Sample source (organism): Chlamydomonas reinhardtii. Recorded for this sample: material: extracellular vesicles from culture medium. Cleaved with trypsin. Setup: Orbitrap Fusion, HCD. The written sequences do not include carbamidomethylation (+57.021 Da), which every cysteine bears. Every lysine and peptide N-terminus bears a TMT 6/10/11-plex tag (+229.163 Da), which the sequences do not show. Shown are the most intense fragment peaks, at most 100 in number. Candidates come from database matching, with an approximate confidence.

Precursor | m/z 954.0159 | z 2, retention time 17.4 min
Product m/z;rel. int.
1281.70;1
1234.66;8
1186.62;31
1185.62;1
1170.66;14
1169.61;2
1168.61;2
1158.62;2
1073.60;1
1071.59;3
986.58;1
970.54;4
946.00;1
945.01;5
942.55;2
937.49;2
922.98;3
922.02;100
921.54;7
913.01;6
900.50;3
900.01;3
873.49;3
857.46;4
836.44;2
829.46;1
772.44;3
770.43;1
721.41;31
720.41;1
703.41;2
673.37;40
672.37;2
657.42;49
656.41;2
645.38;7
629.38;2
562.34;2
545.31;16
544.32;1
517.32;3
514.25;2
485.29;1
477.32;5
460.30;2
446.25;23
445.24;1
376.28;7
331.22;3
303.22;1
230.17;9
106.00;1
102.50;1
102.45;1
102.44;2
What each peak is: 230.17 is intact tag, 303.22 is a(1), 331.22 is b(1), 376.28 is y(1), 446.25 is b(2), 460.30 is y(2)-NH3, 477.32 is y(2), 514.25 is int. PSLTD, 517.32 is a(3), 545.31 is b(3), 645.38 is a(4), 657.42 is y(4)-CH4SO, 673.37 is b(4), 703.41 is y(4)-H2O, 721.41 is y(4), 770.43 is b(5), 772.44 is y(5)-CH4SO, 829.46 is a(6), 836.44 is y(5), 857.46 is b(6), 873.49 is y(6)-CH4SO, 922.02 is p-CH4SO++, 937.49 is y(6), 942.55 is a(7), 945.01 is p-H2O++, 970.54 is b(7), 986.58 is y(7)-CH4SO, 1071.59 is b(8), 1073.60 is y(8)-CH4SO, 1158.62 is a(9), 1168.61 is b(9)-H2O, 1169.61 is b(9)-H2O 13C, 1170.66 is y(9)-CH4SO, 1186.62 is b(9), 1234.66 is y(9)
Best match: TDVQPSLTDPM(ox)TK
Estimated probability: 0.99
Mods: oxidation on M11 | Theoretical neutral mass: 1906.0123 Da | Mass error: +2.6 ppm | Intensity explained: 90% | Backbone bonds with an ion: 11 of 12 | From protein: Hydroxyproline-rich cell wall protein (CHLRE_16g693600v5, A0A2K3CSD7) | Organism: Chlamydomonas reinhardtii | Residues whose order the peaks leave open: P10-M11